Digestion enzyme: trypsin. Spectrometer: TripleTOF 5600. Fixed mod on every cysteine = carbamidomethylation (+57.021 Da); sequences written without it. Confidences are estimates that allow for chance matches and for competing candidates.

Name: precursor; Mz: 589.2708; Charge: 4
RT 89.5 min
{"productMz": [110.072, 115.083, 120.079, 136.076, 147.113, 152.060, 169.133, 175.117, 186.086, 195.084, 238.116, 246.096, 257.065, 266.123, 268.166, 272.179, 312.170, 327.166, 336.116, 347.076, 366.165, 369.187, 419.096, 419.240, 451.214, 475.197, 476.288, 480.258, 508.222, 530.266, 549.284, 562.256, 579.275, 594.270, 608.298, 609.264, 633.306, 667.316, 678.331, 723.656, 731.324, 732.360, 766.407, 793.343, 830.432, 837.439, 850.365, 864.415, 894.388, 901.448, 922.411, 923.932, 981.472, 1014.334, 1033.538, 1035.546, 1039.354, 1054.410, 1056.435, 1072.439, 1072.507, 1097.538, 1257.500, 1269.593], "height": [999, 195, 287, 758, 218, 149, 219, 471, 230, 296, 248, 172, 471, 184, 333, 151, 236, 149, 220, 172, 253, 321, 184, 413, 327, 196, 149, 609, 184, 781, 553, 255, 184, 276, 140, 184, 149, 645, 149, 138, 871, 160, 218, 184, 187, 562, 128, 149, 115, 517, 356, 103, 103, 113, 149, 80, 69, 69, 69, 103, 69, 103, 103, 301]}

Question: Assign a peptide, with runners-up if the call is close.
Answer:
1) GQQGHAVDEYGDPVAVHGSM[+15.9949]GAR, 0.99

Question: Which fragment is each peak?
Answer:
| m/z | ion |
|---|---|
| 110.07 | imm(H) |
| 136.08 | imm(Y) |
| 175.12 | y1 |
| 186.09 | b2 |
| 266.12 | GHA internal |
| 268.17 | PVA internal |
| 336.12 | YGD internal |
| 366.17 | y7^2 |
| 451.21 | y9^2 |
| 508.22 | b5 |
| 530.27 | y6-64 |
| 549.28 | y11^2 |
| 594.27 | y6 |
| 678.33 | b7 |
| 723.66 | y21^3 |
| 731.32 | y7 |
| 793.34 | b8 |
| 901.45 | y9 |
| 922.41 | b9 |
| 923.93 | y18^2 |
| 1097.54 | y11 |
| 1257.50 | b12 |
| 1269.59 | y13 |